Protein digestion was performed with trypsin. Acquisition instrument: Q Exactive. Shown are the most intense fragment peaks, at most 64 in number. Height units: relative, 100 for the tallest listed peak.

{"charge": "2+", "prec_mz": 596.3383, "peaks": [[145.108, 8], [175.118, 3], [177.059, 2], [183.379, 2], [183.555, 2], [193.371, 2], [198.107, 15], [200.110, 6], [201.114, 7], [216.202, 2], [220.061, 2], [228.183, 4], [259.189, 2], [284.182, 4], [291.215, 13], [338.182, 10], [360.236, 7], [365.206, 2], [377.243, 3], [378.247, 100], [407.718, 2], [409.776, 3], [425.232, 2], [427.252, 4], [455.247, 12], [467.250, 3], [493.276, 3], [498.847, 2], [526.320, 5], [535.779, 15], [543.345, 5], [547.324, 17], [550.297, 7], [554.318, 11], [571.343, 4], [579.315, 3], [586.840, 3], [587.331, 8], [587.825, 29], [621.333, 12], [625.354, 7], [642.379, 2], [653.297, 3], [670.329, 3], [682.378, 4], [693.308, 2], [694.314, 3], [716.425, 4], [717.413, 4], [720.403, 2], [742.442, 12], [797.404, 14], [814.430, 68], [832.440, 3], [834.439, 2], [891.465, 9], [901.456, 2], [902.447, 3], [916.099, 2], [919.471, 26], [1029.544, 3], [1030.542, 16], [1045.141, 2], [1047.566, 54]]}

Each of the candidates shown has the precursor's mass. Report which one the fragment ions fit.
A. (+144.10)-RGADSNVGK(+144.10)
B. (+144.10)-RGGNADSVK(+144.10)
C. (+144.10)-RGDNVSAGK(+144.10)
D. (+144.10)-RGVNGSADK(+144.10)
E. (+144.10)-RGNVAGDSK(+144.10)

(+144.10)-RGNVAGDSK(+144.10), candidate E.

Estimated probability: 99%
Marked peaks: y2 = 378.247, b7 = 814.430, parent-NH3++ = 587.825, b7-NH3 = 797.404, y1 = 291.215, b3-NH3 = 455.247, y5 = 621.333, b4-NH3 = 554.318, y8 = 891.465, cleaved tag = 145.108, parent-H2O++ = 587.331, y4 = 550.297, b5-NH3 = 625.354, y2-H2O = 360.236, a4 = 543.345, b6-NH3 = 682.378, b4 = 571.343, y3 = 493.276, b8 = 901.456, y6 = 720.403, b5 = 642.379, y7 = 834.439, b7++ = 407.718